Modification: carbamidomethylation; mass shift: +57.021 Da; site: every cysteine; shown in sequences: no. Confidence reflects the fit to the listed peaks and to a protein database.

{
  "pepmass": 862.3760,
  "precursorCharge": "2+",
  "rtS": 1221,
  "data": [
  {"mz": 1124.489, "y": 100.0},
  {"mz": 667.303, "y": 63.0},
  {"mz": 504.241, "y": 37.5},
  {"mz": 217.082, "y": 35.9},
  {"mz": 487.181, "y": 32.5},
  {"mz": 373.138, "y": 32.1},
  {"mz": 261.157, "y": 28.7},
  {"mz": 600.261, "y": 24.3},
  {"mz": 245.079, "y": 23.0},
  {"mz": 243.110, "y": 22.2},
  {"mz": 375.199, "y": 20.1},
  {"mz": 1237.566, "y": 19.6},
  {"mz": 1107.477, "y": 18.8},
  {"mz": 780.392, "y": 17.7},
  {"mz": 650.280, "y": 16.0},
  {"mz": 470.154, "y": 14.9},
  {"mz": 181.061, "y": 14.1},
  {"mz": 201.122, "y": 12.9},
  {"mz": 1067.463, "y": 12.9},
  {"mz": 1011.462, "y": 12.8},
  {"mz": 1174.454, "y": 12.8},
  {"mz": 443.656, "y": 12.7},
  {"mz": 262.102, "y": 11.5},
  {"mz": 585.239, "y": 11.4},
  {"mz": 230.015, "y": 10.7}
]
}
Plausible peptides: {"DEQNINDDIYENNK": "99%"}
PTMs: none; Formula: C70H106N20O31; Calculated monoisotopic mass: 1722.7333 Da; Error: +2.4 ppm; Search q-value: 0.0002; Precursor neutral mass: 1722.737 Da
Fragment ions: a2 (217.082); int. QN (243.110); b2 (245.079); y2 (261.157); b3 (373.138); y3 (375.199); b4-NH3 (470.154); b4 (487.181); y4 (504.241); b5 (600.261); y5-NH3 (650.280); y5 (667.303); y6 (780.392); y9-NH3 (1107.477); y9 (1124.489); y10 (1237.566)

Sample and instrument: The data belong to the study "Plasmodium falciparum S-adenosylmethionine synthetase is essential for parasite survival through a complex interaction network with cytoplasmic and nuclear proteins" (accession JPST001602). Sample details: organism: Plasmodium falciparum; strain: NF54; extract: streptavidin pull-down of biotinylated proteins; method: nanoLC-MS/MS Orbitrap Exploris 480 DDA positive mode. The protein sample was treated with trypsin for digestion. Fragmentation by HCD.